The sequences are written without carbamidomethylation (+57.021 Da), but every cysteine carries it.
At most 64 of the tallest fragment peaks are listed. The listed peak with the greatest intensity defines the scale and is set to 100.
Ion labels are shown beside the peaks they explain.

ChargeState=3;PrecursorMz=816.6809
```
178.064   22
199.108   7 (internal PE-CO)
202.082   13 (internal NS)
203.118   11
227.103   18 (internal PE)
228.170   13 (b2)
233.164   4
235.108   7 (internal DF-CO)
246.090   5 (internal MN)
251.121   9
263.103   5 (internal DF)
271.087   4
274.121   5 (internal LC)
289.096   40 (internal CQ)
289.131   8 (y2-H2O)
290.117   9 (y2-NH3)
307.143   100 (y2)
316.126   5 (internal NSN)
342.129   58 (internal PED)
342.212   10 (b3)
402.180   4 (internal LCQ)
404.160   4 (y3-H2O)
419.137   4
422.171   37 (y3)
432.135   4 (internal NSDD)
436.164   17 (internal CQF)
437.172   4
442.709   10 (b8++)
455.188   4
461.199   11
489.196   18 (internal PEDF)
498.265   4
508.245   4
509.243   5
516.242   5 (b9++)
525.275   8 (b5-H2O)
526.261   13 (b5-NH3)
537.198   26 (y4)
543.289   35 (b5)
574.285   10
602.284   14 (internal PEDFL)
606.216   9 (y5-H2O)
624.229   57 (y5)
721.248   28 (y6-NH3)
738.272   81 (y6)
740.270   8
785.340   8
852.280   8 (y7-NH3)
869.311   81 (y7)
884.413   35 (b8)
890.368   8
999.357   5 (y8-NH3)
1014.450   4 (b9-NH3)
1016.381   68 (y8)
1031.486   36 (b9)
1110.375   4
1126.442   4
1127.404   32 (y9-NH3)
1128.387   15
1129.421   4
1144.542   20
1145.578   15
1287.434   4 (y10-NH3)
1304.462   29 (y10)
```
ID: VKNSNPEDFLCQFMNSDDCK
Posterior probability: 0.99
Modifications: only the fixed ones; Elemental formula: C101H154N28O37S3; Error: +0.7 ppm; Matched intensity: 84%; Backbone bonds with an ion: 13 of 19; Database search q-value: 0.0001; From protein: Platelet-derived growth factor (PDGF) family profile domain-containing protein (DPMN_116218, A0A9D4QTC7); Species: Dreissena polymorpha

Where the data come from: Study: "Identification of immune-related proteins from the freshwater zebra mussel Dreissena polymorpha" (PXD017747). Origin (species): Dreissena polymorpha. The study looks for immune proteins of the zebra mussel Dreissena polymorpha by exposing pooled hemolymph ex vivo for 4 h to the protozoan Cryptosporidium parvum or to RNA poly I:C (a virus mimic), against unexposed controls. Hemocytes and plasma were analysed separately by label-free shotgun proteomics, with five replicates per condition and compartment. Enzyme: trypsin. The instrument used was Q Exactive HF.